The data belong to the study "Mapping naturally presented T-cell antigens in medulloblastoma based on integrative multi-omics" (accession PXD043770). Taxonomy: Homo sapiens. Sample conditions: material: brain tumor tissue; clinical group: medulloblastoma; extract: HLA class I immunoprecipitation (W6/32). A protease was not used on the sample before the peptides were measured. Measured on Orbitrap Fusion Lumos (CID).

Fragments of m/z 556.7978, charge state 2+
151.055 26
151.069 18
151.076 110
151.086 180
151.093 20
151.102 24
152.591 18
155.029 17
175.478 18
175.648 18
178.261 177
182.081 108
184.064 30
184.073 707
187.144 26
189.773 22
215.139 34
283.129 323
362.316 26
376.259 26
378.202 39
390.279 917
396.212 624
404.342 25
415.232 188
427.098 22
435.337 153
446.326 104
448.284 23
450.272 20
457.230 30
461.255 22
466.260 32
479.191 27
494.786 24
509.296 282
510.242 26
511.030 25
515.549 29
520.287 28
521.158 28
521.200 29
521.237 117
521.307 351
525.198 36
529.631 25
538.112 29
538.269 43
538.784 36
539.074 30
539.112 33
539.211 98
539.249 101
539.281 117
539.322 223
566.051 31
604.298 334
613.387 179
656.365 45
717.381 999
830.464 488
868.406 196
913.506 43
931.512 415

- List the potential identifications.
  * LLDDFLLTY (near certain)

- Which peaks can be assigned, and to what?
  182.08: y1, 187.14: internal-LT-CO, 215.14: internal-LT, 283.13: y2, 378.20: y3-H2O, 396.21: y3, 457.23: b4, 509.30: y4, 604.30: b5, 656.37: y5, 717.38: b6, 830.46: b7, 868.41: y7-H2O, 913.51: b8-H2O, 931.51: b8

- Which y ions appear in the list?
  y1, y2, y3, y4 and y5.

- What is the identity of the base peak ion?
  mz=717.381; ion=b6; description=the first 6 residues (LLDDFL), charge 1+

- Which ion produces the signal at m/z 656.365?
  m/z 656.365 = y5; the last 5 residues (FLLTY), charge 1+.

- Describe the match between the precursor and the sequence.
  A theoretical m/z of 556.7973 puts the error at +0.8 ppm.